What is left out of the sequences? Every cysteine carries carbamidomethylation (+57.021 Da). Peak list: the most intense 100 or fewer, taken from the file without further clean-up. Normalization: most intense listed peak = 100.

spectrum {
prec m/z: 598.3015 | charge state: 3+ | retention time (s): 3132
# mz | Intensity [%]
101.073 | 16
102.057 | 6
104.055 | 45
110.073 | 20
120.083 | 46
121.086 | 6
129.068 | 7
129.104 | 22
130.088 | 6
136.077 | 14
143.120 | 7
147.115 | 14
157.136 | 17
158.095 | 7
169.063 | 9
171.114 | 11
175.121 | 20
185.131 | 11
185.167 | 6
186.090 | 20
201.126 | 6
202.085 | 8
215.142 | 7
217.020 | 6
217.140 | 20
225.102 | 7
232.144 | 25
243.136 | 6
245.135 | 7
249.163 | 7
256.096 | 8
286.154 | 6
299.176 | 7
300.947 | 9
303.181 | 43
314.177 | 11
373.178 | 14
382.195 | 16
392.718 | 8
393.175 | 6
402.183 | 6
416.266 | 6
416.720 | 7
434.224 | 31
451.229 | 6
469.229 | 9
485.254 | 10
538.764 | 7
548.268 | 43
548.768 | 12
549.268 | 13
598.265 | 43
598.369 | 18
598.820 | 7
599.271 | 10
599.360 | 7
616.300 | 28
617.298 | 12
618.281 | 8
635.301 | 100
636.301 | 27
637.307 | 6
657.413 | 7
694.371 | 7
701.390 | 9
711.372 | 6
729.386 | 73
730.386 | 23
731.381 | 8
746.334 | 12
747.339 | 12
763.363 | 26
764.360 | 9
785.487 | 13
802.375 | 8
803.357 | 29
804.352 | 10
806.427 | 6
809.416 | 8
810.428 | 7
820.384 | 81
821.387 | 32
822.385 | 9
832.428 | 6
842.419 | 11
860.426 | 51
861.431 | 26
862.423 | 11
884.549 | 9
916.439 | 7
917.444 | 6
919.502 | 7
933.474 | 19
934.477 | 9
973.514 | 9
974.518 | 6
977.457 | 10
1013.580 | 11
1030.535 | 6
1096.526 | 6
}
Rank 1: MIHSFLMLGQSNMAGR
ID confidence: 99%
Molecular formula: C76H125N23O21S3 | Theoretical neutral mass: 1791.8583 Da | Bond coverage: 14 of 15 | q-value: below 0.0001 | Neutral mass: 1791.883 Da
Peaks accounted for:
101.073 imm Q
104.055 imm M
110.073 imm H
120.083 imm F
121.086 imm F iso1
129.068 AG internal
143.120 LG-CO internal
158.095 y1-NH3
171.114 LG internal
175.121 y1
186.090 GQ internal
202.085 SN internal
217.140 a2
225.102 HS internal
232.144 y2
245.135 b2
286.154 y3-NH3
299.176 LGQ internal
303.181 y3
373.178 y7-H2O++
382.195 b3
402.183 y8-NH3++
434.224 y4
469.229 b4
485.254 IHSF internal
548.268 y5
549.268 y5 iso1
616.300 b5
617.298 b5 iso1
618.281 y6-NH3
635.301 y6
636.301 y6 iso1
637.307 y6 iso2
701.390 a6
711.372 b6-H2O
729.386 b6
730.386 b6 iso1
746.334 y7-NH3
763.363 y7
764.360 y7 iso1
802.375 y8-H2O
803.357 y8-NH3
820.384 y8
821.387 y8 iso1
822.385 y8 iso2
832.428 a7
842.419 b7-H2O
860.426 b7
861.431 b7 iso1
916.439 y9-NH3
917.444 y9-NH3 iso1
933.474 y9
934.477 y9 iso1
973.514 b8
974.518 b8 iso1
1030.535 b9

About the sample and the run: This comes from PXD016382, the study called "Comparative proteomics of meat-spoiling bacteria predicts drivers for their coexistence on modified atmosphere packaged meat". The sample: material: bacterial cells; medium: meat simulation medium; time: exponential growth phase. Protease used: trypsin. Measured on Q Exactive HF-X (HCD).